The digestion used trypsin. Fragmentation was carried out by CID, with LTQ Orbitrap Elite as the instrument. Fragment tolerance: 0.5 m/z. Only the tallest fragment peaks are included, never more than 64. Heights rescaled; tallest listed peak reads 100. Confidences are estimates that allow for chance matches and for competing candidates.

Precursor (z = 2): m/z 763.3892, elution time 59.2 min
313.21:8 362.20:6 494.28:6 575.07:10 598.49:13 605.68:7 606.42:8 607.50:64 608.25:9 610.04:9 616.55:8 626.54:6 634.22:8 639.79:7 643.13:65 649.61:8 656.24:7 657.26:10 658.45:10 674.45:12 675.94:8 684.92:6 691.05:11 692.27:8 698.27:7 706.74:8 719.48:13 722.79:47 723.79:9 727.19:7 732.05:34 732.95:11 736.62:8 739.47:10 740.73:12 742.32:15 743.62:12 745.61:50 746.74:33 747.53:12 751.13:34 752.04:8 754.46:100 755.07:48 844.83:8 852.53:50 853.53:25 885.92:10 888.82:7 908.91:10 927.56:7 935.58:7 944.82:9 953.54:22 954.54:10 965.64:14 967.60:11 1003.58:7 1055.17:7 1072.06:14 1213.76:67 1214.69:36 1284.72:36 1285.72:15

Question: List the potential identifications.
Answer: {"QIAPYTPNFLM(ox)SK": "98%"}

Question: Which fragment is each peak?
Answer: 494.28 (y4); 852.53 (y7); 953.54 (y8); 1213.76 (y10); 607.50 (y10^2+); 1284.72 (y11); 643.13 (y11^2+); 313.21 (b3); 674.45 (b6); 935.58 (y8-18); 598.49 (y10-18^2+); 754.46 (precursor-18^2+); 853.53 (y7 isotope); 954.54 (y8 isotope); 1214.69 (y10 isotope); 1285.72 (y11 isotope)

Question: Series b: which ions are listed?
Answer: b3 and b6.

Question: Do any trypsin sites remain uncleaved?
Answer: None.

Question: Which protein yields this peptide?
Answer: ABC transporter permease (KRM00_000294, A0A9Q9QRA1), residues 199 to 211; the same sequence is also encoded elsewhere (other genes: 1).

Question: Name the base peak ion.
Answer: Ion: precursor-18^2+. m/z: 754.46. Corresponds to the whole peptide after loss of water.